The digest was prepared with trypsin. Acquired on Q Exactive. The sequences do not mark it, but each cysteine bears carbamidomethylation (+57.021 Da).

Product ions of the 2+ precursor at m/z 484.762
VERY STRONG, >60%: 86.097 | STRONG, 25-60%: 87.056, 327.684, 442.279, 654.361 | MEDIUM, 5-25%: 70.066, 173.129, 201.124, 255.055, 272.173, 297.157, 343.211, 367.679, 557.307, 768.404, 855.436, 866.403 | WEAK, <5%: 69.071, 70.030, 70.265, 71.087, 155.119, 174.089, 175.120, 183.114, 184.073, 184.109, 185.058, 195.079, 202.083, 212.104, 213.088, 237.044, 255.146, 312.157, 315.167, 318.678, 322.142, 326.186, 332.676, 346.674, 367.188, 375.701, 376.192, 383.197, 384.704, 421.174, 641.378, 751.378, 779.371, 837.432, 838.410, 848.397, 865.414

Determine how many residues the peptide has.
9 amino acid residues.

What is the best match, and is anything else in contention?
ISNPDVAPR [0.99]

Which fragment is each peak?
Imm-P 70.066; Imm-L/I 86.097; Imm-N 87.056; a(2) 173.129; internal SN-CO 174.089; y(1) 175.120; b(2)-H2O 183.114; internal SN-H2O 184.073; internal NP-CO 184.109; b(2) 201.124; internal SN 202.083; internal NP 212.104; internal PD 213.088; y(2)-NH3 255.146; y(2) 272.173; b(3)-H2O 297.157; internal PDV 312.157; b(3) 315.167; y(6)-H2O++ 318.678; y(3)-NH3 326.186; y(6)++ 327.684; y(3) 343.211; y(7)-H2O++ 375.701; y(7)-NH3++ 376.192; internal PDVA 383.197; y(7)++ 384.704; y(4) 442.279; y(5) 557.307; y(6) 654.361; y(7)-NH3 751.378; y(7) 768.404; y(8)-H2O 837.432; y(8)-NH3 838.410; y(8) 855.436

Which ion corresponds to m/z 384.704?
The ion at m/z 384.704 is y(7)++, corresponding to the last 7 residues (NPDVAPR), charge 2+.